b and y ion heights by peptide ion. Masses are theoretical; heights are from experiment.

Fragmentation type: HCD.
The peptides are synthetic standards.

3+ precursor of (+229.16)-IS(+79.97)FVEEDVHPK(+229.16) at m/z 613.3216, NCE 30
237.17	30	y2++
305.70	220	y3++
343.25	20	b1+
355.23	180	y4++
376.28	70	y1+
412.75	30	y5++
473.33	999	y2+
477.27	30	y6++
510.25	20	b2+
591.32	20	y8++
610.39	70	y3+
664.86	40	y9++
683.32	150	b9++
756.39	40	b4+
885.43	30	b5+
1014.47	10	b6+
1129.50	120	b7+
1228.57	110	b8+

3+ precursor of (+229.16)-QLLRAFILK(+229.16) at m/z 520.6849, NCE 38
120.08	320	immonium F
245.18	20	y2++
358.23	250	b1+
370.75	380	b4++
376.28	629	y1+
406.27	70	b5++
471.31	340	b2+
479.81	120	b6++
488.83	40	y6++
489.36	999	y2+
536.35	130	b7++
545.37	60	y7++
584.40	200	b3+
592.89	140	b8++
601.91	480	y8++
602.44	390	y3+
749.51	190	y4+
820.55	210	y5+
958.60	20	b6+
1071.69	40	b7+
1184.77	30	b8+

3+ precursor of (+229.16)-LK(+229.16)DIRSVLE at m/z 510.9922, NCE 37
148.06	130	y1+
261.14	120	y2+
343.25	60	b1+
350.76	30	b2++
408.27	969	b3++
464.82	110	b4++
542.87	30	b5++
586.38	50	b6++
594.86	80	y8++
603.35	30	y5+
635.92	60	b7++
692.46	30	b8++
716.43	999	y6+
815.54	20	b3+
831.46	40	y7+

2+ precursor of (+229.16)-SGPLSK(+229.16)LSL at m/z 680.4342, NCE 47
132.10	30	y1+
219.13	70	y2+
317.20	999	b1+
374.22	989	b2+
445.30	200	y6++
471.28	190	b3+
514.83	390	b6++
571.37	70	b7++
584.36	709	b4+
614.89	60	b8++
671.39	490	b5+
689.48	230	y4+
776.51	330	y5+
889.59	30	y6+
986.64	170	y7+
1043.67	170	y8+

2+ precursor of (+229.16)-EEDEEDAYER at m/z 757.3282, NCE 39
175.12	999	y1+
304.16	90	y2+
359.21	250	b1+
467.22	70	y3+
488.26	140	b2+
538.26	749	y4+
603.28	390	b3+
653.29	100	y5+
732.32	190	b4+
782.33	60	y6+
861.37	110	b5+
911.37	170	y7+
976.39	559	b6+
1026.40	50	y8+
1047.43	160	b7+
1155.44	60	y9+
1210.49	20	b8+
1339.54	50	b9+

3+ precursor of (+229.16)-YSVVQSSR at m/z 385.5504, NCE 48
175.12	999	y1+
262.15	90	y2+
349.18	120	y3+
477.24	100	y4+
480.27	460	b2+
576.31	50	y5+
579.33	40	b3+

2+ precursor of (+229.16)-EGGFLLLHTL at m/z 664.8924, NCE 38
132.10	40	y1+
233.15	130	y2+
359.21	120	b1+
370.21	330	y3+
416.23	40	b2+
473.26	120	b3+
483.29	30	y4+
548.82	30	b8++
599.35	20	b9++
620.32	609	b4+
733.41	999	b5+
846.49	929	b6+
959.58	340	b7+

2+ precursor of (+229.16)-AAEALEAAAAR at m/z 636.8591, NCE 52
175.12	999	y1+
246.16	100	y2+
301.21	480	b1+
317.19	70	y3+
372.24	280	b2+
388.23	80	y4+
459.27	180	y5+
501.29	649	b3+
572.32	769	b4+
588.31	30	y6+
685.41	300	b5+
701.39	10	y7+
772.43	30	y8+
814.45	150	b6+
885.49	40	b7+
972.51	10	y10+

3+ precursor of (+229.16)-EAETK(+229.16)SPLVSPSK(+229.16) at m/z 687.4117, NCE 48
280.68	50	y3++
359.21	999	b1+
376.28	689	y1+
430.25	529	b2+
463.31	360	y2+
509.30	230	b5++
522.32	10	y8++
552.82	360	b6++
559.29	659	b3+
560.36	849	y3+
601.35	60	b7++
647.39	589	y4+
657.89	120	b8++
660.34	220	b4+
707.42	30	b9++
746.46	120	y5+
956.60	100	y7+
1017.60	60	b5+
1043.63	20	y8+
1104.63	30	b6+
1314.77	20	b8+

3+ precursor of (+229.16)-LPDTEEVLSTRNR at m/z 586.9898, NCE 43
175.12	410	y1+
223.14	10	y3++
273.66	30	y4++
289.16	140	y2+
317.17	50	y5++
343.25	999	b1+
373.72	90	y6++
423.25	270	y7++
440.31	20	b2+
445.26	20	y3+
487.77	150	y8++
546.31	40	y4+
552.29	30	y9++
555.33	599	b3+
602.82	360	y10++
633.34	110	y5+
656.38	240	b4+
660.33	50	y11++
708.86	310	y12++
746.43	70	y6+
785.42	300	b5+
792.93	20	b12++
845.50	30	y7+
914.47	270	b6+
974.54	20	y8+
1013.54	40	b7+
1204.63	10	y10+

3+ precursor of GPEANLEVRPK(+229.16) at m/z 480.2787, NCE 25
155.08	999	b2+
237.17	30	y2++
284.12	410	b3+
315.22	90	y3++
355.16	70	b4+
364.75	849	y4++
376.28	230	y1+
429.27	420	y5++
473.33	380	y2+
485.82	639	y6++

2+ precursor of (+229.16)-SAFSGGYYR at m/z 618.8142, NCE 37
175.12	999	y1+
317.20	200	b1+
338.18	50	y2+
388.24	220	b2+
501.25	30	y3+
535.31	160	b3+
558.27	10	y4+
615.29	90	y5+
622.34	120	b4+
679.36	130	b5+
702.32	130	y6+
736.38	739	b6+
849.39	160	y7+
899.45	420	b7+
920.43	200	y8+
1062.51	260	b8+

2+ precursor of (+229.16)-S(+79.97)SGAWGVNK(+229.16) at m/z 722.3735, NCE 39
376.28	939	y1+
397.17	280	b1+
484.20	30	b2+
490.32	999	y2+
541.22	110	b3+
589.39	260	y3+
612.26	150	b4+
646.41	849	y4+
798.34	40	b5+
832.49	350	y5+
855.36	40	b6+
903.52	100	y6+
960.55	140	y7+
1047.58	140	y8+